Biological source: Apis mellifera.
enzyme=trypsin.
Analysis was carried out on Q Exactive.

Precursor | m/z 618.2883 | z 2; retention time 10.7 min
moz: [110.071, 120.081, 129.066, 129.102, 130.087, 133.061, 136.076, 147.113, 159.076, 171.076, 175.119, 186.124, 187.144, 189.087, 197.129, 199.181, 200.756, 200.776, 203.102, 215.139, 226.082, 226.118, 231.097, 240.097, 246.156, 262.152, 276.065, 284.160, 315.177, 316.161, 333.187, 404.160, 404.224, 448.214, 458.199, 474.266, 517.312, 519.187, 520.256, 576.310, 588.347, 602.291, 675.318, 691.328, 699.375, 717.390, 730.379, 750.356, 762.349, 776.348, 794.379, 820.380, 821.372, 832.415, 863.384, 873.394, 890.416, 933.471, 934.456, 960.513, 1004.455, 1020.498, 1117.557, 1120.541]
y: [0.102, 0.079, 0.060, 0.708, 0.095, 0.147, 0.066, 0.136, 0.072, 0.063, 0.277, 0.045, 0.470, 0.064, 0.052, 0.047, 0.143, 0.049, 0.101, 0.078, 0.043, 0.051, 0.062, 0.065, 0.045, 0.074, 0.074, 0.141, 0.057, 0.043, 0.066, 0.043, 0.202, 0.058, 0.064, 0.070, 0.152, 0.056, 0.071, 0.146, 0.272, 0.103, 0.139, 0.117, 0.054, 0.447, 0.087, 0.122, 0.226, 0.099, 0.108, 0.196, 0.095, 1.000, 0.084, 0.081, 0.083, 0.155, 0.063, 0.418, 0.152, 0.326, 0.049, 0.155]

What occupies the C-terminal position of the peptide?
It is arginine (R).

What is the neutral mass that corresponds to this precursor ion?
From (m/z − 1.00728) × 2 we get 1234.562 Da.

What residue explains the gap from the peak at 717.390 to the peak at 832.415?
The residue matching the gap of 115.025 is aspartate (D), residue mass 115.027.

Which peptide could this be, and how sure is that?
DC(+57.02)KDEAIASAR
Match confidence: almost certain, 99%
Competing matches: none close

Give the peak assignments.
175.12 y1; 246.16 y2; 276.07 b2; 315.18 y3-H2O; 316.16 y3-NH3; 333.19 y3; 404.16 b3; 404.22 y4; 517.31 y5; 519.19 b4; 588.35 y6; 699.38 y7-H2O; 717.39 y7; 832.42 y8; 960.51 y9; 1120.54 y10